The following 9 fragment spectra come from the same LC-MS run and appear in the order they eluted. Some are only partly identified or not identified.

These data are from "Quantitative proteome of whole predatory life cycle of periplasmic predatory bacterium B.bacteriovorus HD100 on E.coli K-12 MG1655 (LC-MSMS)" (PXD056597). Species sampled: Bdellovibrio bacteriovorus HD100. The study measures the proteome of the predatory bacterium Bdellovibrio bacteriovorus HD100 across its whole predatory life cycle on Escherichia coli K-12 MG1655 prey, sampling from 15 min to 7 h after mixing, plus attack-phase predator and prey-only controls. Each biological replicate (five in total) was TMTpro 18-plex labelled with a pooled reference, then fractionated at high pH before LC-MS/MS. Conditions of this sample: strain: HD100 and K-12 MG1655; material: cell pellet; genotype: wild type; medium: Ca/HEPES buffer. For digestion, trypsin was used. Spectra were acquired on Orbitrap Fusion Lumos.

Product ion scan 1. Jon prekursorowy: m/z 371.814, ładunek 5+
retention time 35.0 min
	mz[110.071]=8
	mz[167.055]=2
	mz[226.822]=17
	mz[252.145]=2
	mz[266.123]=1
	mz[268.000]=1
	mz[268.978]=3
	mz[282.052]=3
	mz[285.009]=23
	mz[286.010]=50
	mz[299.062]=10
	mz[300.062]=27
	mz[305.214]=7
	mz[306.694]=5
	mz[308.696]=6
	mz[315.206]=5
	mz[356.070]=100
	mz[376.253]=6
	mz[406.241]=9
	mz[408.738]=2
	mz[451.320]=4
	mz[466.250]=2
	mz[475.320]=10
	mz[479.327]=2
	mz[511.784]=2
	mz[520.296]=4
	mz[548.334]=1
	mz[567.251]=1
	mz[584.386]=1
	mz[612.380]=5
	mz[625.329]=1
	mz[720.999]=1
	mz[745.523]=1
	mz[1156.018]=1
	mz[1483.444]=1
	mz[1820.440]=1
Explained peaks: y1 451.320; y6^2 520.296; b1 376.253; b4^2 408.738; y6-17^2 511.784; Imm-H 110.071; tag ion 305.214
First choice: [TMTpro]-AFRHEESRSK[TMTpro]
Confidence in the match: weak, 50%
Other candidates: anything else (weak, 50%)

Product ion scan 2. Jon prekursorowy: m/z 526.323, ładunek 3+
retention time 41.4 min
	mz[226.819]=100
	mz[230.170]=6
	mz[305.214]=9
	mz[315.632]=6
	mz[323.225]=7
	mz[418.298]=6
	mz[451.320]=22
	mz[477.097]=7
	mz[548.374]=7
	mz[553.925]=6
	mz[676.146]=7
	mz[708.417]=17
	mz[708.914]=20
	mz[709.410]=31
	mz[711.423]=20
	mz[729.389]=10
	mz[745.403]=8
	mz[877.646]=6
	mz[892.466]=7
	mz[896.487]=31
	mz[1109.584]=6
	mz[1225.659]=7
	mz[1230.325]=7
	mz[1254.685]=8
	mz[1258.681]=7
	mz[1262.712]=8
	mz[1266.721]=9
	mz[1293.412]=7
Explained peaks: no ion series assigned
First choice: no reliable match

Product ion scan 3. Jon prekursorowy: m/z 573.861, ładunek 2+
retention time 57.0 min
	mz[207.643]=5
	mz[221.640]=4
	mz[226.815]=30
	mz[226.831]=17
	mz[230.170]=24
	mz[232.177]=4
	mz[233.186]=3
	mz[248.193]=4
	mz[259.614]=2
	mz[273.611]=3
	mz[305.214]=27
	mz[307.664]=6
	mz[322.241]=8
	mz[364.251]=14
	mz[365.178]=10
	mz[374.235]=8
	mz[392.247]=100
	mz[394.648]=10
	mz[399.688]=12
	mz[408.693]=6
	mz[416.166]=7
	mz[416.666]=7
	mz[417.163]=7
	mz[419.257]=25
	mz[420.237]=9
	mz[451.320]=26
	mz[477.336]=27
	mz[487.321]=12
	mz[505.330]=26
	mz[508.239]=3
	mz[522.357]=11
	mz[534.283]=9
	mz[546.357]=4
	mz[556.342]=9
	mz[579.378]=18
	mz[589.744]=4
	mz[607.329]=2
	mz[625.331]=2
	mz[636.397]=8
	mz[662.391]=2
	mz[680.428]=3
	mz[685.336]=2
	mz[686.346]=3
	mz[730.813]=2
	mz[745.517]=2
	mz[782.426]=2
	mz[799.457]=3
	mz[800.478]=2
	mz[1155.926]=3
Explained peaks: no ion series assigned
First choice: none found

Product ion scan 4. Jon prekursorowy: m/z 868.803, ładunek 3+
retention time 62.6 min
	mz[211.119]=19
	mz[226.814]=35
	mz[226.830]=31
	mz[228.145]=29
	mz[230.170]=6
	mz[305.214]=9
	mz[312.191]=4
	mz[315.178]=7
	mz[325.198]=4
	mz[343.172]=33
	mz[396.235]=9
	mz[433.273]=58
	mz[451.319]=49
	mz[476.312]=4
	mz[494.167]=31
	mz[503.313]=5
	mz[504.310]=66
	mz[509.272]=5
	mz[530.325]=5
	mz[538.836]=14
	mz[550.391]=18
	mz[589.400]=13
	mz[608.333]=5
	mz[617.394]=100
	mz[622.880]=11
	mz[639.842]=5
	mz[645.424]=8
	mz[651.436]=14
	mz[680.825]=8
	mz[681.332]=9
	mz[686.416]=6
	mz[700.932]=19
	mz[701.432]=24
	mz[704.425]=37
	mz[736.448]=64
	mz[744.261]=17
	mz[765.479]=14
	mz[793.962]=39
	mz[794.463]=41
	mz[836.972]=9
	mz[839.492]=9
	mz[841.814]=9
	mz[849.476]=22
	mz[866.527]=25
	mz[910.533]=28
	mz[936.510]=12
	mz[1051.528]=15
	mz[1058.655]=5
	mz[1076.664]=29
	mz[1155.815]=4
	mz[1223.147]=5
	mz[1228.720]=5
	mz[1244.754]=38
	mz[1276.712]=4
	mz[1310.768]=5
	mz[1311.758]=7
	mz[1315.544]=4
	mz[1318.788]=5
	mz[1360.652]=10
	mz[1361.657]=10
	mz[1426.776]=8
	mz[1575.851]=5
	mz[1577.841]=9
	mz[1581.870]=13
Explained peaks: no ion series assigned
First choice: no reliable match

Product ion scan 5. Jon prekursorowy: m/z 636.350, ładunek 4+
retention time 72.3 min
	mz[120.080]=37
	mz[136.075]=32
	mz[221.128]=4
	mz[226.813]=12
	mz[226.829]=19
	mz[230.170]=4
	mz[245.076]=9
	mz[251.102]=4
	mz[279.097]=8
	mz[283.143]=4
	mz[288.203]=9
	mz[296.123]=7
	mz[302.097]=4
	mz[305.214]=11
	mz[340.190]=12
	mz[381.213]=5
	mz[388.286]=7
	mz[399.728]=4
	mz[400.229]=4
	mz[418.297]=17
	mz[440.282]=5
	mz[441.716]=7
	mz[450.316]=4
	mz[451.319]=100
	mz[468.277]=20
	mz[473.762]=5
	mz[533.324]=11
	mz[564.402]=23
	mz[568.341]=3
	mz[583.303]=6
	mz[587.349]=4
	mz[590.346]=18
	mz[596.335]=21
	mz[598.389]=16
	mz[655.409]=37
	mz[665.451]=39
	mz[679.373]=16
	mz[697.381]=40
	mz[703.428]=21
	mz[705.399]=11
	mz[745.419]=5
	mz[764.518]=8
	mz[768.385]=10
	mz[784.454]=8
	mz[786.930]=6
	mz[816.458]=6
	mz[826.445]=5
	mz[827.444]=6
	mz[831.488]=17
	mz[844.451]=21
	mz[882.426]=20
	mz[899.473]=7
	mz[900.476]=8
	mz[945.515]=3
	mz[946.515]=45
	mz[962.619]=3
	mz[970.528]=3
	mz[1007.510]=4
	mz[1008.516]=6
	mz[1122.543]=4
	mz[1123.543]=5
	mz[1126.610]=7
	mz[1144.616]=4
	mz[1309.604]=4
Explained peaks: no ion series assigned
First choice: none found
A peptide near this m/z would explain some peaks: [TMTpro]-YQTFYDEGFK[TMTpro]/3 at m/z 636.00, with y1 451.319; b2 596.335; y2 598.389; y3 655.409; b3 697.381; y4 784.454; b4 844.451; y5 899.473; b5 1007.510; b6 1122.543

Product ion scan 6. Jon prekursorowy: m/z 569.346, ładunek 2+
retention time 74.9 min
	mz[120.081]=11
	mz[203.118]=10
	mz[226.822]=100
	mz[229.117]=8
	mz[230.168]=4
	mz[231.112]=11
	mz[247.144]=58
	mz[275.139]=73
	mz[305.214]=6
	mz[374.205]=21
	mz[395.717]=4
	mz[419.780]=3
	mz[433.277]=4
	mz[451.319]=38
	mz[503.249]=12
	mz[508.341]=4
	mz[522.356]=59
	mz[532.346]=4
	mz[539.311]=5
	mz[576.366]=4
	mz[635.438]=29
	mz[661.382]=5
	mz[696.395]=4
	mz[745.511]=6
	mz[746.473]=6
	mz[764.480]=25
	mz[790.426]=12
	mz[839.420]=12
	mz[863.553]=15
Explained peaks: no ion series assigned
First choice: unidentified

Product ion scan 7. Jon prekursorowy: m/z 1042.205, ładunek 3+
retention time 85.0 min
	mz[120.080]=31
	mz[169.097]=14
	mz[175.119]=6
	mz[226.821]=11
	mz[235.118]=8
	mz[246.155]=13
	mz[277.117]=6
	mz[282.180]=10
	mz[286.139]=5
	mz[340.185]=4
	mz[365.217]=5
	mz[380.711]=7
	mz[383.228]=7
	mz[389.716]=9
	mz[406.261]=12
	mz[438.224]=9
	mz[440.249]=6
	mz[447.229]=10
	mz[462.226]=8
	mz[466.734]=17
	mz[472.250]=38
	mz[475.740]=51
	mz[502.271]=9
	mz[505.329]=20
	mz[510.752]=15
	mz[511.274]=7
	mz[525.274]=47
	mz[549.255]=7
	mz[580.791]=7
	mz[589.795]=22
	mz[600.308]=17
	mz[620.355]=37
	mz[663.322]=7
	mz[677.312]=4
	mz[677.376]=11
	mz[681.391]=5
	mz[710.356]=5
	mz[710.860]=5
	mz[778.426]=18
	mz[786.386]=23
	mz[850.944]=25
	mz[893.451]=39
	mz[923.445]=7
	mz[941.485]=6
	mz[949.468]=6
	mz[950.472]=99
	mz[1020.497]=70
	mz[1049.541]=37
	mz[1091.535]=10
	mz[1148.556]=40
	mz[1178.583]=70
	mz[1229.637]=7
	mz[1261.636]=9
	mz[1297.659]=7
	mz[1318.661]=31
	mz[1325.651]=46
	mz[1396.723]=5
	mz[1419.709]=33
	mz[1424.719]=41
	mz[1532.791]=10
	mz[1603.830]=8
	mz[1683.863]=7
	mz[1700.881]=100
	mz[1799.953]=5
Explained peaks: y1 175.119; y2 246.155; y4 472.250; y5 600.308; y6 786.386; y7 923.445; y7^2 462.226; y8 1020.497; y8^2 510.752; y9 1091.535; y10 1148.556; y11 1261.636; y12 1318.661; y13 1419.709; y13^2 710.356; y14 1532.791; y15 1603.830; y16 1700.881; y16^2 850.944; y17 1799.953; b1 406.261; b2 505.329; b3 620.355; b4 677.376; b5 778.426; b6 893.451; b7 950.472; b8 1049.541; b9 1178.583; b10 1325.651; b11 1424.719; y16-17 1683.863; a10 1297.659; a11 1396.723; PA internal 169.097; PH internal 235.118; EF internal 277.117; PAL internal 282.180; GVE internal 286.139; PALT internal 383.228; PALTG internal 440.249; PHWQ internal 549.255; Imm-F 120.080; y13^2 13C 710.860
First choice: [TMTpro]-TVDGTDGVEFVPALTGLGAPHWQPEAR
Confidence in the match: very strong, 99%
Mods: a TMTpro tag on the N-terminus
Molecular formula: C134[13C]7H215N35[15N]2O43
Share of listed intensity explained: 80%
Bond coverage: 25 of 26
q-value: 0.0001
Organism: Bdellovibrio bacteriovorus

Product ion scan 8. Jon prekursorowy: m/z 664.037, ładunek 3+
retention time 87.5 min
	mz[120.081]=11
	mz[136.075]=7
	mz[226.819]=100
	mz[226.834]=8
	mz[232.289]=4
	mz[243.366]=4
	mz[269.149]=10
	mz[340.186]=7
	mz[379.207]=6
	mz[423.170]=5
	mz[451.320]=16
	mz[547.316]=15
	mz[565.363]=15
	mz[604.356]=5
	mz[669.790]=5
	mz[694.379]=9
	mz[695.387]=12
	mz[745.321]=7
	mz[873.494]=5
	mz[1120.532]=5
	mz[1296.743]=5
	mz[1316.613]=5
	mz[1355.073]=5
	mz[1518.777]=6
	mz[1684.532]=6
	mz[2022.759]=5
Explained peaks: no ion series assigned
First choice: none found

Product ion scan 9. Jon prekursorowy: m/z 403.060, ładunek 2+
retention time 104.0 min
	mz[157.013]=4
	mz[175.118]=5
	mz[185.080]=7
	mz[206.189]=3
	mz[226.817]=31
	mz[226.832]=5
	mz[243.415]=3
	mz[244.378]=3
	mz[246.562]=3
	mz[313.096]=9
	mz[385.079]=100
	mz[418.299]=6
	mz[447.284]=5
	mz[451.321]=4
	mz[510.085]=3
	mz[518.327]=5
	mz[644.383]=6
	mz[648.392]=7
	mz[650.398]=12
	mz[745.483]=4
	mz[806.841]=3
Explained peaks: no ion series assigned
First choice: not identified